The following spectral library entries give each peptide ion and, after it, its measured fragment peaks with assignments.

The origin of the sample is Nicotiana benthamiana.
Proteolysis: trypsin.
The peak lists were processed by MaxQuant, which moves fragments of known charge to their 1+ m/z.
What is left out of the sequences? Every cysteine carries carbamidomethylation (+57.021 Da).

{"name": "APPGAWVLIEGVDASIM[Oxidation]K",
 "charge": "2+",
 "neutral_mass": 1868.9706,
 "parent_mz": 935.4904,
 "peaks": [[120.081, 132], [129.102, 155, "y1-H2O"], [130.086, 67, "y1-NH3"], [136.076, 146], [141.102, 597, "a2"], [147.113, 128, "y1"], [157.097, 88, "int GV"], [169.097, 423, "b2"], [183.149, 60], [226.118, 61, "int PGA"], [260.197, 68], [283.144, 107], [286.139, 127, "int EGV"], [294.148, 135, "y2"], [311.139, 180], [323.171, 158, "b4"], [382.176, 178], [394.208, 235, "b5"], [494.264, 61, "y4"], [509.248, 62, "int PPGAW"], [511.267, 62, "int PGAWV"], [547.324, 161], [552.292, 87, "a6"], [565.303, 102, "y5"], [580.286, 202, "b6"], [608.317, 87, "int PPGAWV"], [624.352, 62, "int PGAWVL"], [651.361, 74, "a7"], [679.356, 285, "b7"], [680.338, 96], [721.403, 83], [761.419, 83], [772.421, 83, "y8-CH4SO"], [792.439, 267, "b8"], [834.487, 61], [836.418, 184, "y8"], [901.459, 140, "y9-CH4SO"], [905.525, 150, "b9"], [965.458, 259, "y9"], [1014.546, 75, "y10-CH4SO"], [1034.565, 74, "b10"], [1078.543, 237, "y10"], [1127.631, 142, "y11-CH4SO"], [1175.629, 65], [1191.630, 432, "y11"], [1226.706, 74, "y12-CH4SO"], [1243.682, 98], [1285.719, 139], [1290.698, 217, "y12"], [1305.684, 57, "b13"], [1314.725, 135], [1333.693, 54], [1390.721, 288], [1412.780, 96, "y13-CH4SO"], [1476.773, 182, "y13"], [1484.826, 156], [1560.832, 54], [1604.838, 70, "y15"], [1637.887, 272, "y16-CH4SO"], [1701.888, 734, "y16"], [1734.941, 487, "y17-CH4SO"], [1798.938, 999, "y17"], [1805.977, 186], [1851.968, 148]]}
Reliability: firm

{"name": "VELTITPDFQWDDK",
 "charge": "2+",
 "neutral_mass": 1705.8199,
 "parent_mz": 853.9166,
 "peaks": [[120.081, 43, "imm(F)"], [129.102, 26, "y1-H2O"], [136.076, 35], [147.113, 27, "y1"], [187.144, 78, "int LT-CO"], [197.128, 40, "int LT-H2O"], [201.123, 196, "a2"], [215.139, 165, "int LT"], [229.118, 544, "b2"], [262.139, 42, "y2"], [296.196, 26], [298.175, 25, "int TIT-H2O"], [308.160, 26], [310.212, 62], [316.186, 41, "int TIT"], [326.171, 87, "int ELT-H2O"], [330.165, 30], [342.202, 138, "b3"], [344.181, 45, "int ELT"], [377.165, 43, "y3"], [397.245, 23], [398.225, 28], [411.260, 33], [415.255, 23, "a4"], [425.239, 300, "b4-H2O"], [427.062, 27], [429.270, 41, "int LTIT"], [439.254, 45], [443.249, 186, "b4"], [488.213, 45, "int PDFQ"], [496.249, 24], [508.276, 31], [510.328, 26], [526.286, 47], [528.338, 30, "a5"], [538.323, 88, "b5-H2O"], [556.334, 28, "b5"], [563.245, 126, "y4"], [589.260, 27], [621.360, 24], [632.299, 43], [639.371, 31, "b6-H2O"], [657.380, 30, "b6"], [674.287, 43], [691.304, 45, "y5"], [789.317, 49, "int PDFQWD"], [825.424, 27], [838.372, 149, "y6"], [890.366, 36], [904.345, 53], [953.396, 62, "y7"], [1005.391, 41], [1030.469, 24], [1032.434, 42, "y8-H2O"], [1050.451, 999, "y8"], [1107.472, 54], [1133.483, 53, "y9-H2O"], [1151.498, 855, "y9"], [1264.583, 301, "y10"], [1365.630, 287, "y11"], [1460.707, 42, "y12-H2O"], [1478.714, 120, "y12"], [1688.811, 34], [1706.829, 188, "precursor"]]}
Reliability: firm

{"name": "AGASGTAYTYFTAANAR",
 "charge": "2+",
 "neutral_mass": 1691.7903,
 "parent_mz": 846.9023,
 "peaks": [[129.066, 50, "b2"], [136.076, 32, "imm(Y)"], [155.081, 49], [159.076, 37, "int AS"], [175.119, 61, "y1"], [200.103, 86, "b3"], [212.103, 34], [216.098, 34, "int GAS"], [228.098, 27, "int SGT-H2O"], [242.113, 30], [246.108, 26, "int SGT"], [246.156, 29, "y2"], [255.108, 39], [269.124, 43, "b4-H2O"], [271.140, 29], [273.119, 26, "int GASG"], [287.135, 65, "b4"], [299.136, 89], [317.145, 33, "int ASGT"], [326.146, 37, "b5-H2O"], [344.156, 44, "b5"], [356.156, 69], [360.199, 51, "y3"], [370.172, 32], [374.166, 23], [382.169, 37], [400.180, 31], [409.183, 66], [417.208, 29, "a6"], [427.194, 217, "b6-H2O"], [431.236, 81, "y4"], [445.204, 65, "b6"], [453.207, 36], [462.199, 31], [480.218, 78], [488.248, 25, "a7"], [498.230, 202, "b7-H2O"], [502.273, 128, "y5"], [516.240, 79, "b7"], [563.246, 35], [590.256, 40], [603.320, 226, "y6"], [616.271, 34], [643.282, 24], [661.294, 79, "b8-H2O"], [679.305, 48, "b8"], [744.330, 32], [750.388, 420, "y7"], [762.341, 65, "b9-H2O"], [913.451, 537, "y8"], [925.406, 26, "b10-H2O"], [1014.499, 899, "y9"], [1159.549, 54, "y10-H2O"], [1177.562, 999, "y10"], [1230.586, 25, "y11-H2O"], [1248.600, 596, "y11"], [1331.640, 26, "y12-H2O"], [1349.647, 206, "y12"], [1388.656, 46, "y13-H2O"], [1406.669, 221, "y13"], [1475.690, 47, "y14-H2O"], [1493.700, 64, "y14"], [1656.769, 53], [1674.790, 79]]}
Reliability: firm